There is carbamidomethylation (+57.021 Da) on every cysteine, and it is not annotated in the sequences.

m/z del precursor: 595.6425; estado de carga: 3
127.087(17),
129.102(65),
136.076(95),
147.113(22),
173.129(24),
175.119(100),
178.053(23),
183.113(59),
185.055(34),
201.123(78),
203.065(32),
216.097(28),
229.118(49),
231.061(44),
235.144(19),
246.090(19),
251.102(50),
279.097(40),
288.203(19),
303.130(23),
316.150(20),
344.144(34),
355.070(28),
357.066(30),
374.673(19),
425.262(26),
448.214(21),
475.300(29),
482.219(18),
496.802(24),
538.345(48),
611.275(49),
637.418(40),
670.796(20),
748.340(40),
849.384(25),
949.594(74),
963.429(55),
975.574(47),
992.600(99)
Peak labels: 175.119 [y_1], 201.123 [a_2], 229.118 [b_2], 288.203 [y_2], 303.130 [int(STN)], 316.150 [b_3], 425.262 [y_3], 496.802 [y_8(2+)], 538.345 [y_4], 637.418 [y_5], 975.574 [y_8-NH3], 992.600 [y_8]
Assignment: LDSTNMMPSK[+43.0058]VIHLR
ID confidence: very likely
Chemical formula: C75H129N23O23S2
Calculated mass: 1783.9073 Da
Mass error: -0.9 ppm
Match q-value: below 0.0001
Measured neutral mass: 1783.906 Da
Order not shown by the fragments: L1-D2, T4-M7, P8-K10

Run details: In terms of species, the sample is from Dreissena polymorpha. The proteins were cleaved with trypsin. The data come from Q Exactive HF.